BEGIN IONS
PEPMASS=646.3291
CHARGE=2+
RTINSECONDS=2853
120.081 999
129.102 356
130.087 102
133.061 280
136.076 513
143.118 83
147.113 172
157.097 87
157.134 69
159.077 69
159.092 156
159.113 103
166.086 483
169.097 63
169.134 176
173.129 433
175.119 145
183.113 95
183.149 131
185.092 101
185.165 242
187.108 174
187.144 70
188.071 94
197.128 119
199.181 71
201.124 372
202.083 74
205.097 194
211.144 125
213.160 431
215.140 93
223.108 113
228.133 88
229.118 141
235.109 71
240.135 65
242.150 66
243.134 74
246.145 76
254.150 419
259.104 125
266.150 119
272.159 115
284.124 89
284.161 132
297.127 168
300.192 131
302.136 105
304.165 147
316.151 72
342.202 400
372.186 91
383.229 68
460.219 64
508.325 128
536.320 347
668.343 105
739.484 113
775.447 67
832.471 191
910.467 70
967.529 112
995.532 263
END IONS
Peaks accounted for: 166.086 y(1) +F | 297.127 y(2) +M | 201.124 b(2) +SI | 300.192 b(3) +V | 536.320 b(5) +VH | 775.447 b(8) +PAA | 832.471 b(9) +G | 995.532 b(10) +Y | 183.113 b(2)-H2O | 173.129 a(2) | 508.325 a(5) | 240.135 int PAA | 460.219 int PAAGY | 120.081 Imm-F | 136.076 Imm-Y
Plausible peptides:
- SIVVHPAAGYMF: 99%
PTMs: none
Elemental formula: C61H90N14O15S
Precursor mass error: +0.4 ppm
Protein's organism: Mus musculus
Precursor neutral mass: 1290.644 Da
Peptide ends: one end was not made by the enzyme

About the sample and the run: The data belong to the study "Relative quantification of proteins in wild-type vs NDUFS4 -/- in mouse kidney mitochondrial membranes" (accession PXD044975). The sample is from Mus musculus. Recorded for this sample: material: kidney mitochondrial membranes; genotype: Ndufs4 knockout (-/-); health: Leigh syndrome model; time: age 4-5 weeks. Proteins were subjected to digestion with trypsin. MS/MS on Q Exactive HF, fragmentation by HCD.